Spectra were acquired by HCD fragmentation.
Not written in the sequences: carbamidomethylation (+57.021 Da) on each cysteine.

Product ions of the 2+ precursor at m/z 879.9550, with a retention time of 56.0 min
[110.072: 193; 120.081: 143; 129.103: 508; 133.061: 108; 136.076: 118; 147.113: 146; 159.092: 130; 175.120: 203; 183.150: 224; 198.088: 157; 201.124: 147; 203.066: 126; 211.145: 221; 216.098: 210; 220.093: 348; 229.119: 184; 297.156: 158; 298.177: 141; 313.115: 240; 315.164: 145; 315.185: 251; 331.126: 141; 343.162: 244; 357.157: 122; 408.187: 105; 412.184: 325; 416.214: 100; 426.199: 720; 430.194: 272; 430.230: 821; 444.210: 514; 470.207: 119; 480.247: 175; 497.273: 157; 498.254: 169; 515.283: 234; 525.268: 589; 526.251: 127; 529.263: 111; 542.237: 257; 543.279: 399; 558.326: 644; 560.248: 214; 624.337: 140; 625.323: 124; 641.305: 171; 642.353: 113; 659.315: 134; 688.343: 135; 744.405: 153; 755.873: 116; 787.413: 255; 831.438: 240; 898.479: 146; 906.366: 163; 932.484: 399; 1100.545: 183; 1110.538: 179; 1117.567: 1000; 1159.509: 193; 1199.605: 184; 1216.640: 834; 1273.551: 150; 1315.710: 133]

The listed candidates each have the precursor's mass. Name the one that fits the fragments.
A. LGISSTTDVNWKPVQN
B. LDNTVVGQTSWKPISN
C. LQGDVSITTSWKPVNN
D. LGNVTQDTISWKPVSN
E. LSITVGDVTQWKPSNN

Which one? B, LDNTVVGQTSWKPISN. Matched b and y ion counts: 1 for A, 15 for B, 1 for C, 4 for D and 2 for E.

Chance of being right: 99%
Marked peaks: 1117.567 is y10 | 1216.640 is y11 | 430.230 is y4 | 426.199 is b4-18 | 558.326 is y5 | 525.268 is b5-18 | 444.210 is b4 | 543.279 is b5 | 932.484 is y8 | 220.093 is y2 | 430.194 is internal DNTV | 315.185 is internal WK | 343.162 is b3 | 313.115 is internal DNT-18 | 831.438 is y7 | 515.283 is a5 | 183.150 is internal PI-28 | 211.145 is internal PI | 216.098 is internal NT | 229.119 is b2 | 1199.605 is y11-17 | 1100.545 is y10-17 | 198.088 is internal NT-18 | 744.405 is y6 | 201.124 is a2 | 315.164 is a3 | 298.177 is internal PIS | 331.126 is internal DNT | 624.337 is b6-18 | 1315.710 is y12 | 159.092 is immonium W | 526.251 is b5-17 | 203.066 is y2-17 | 625.323 is b6-17 | 642.353 is b6 | 133.061 is y1 | 416.214 is a4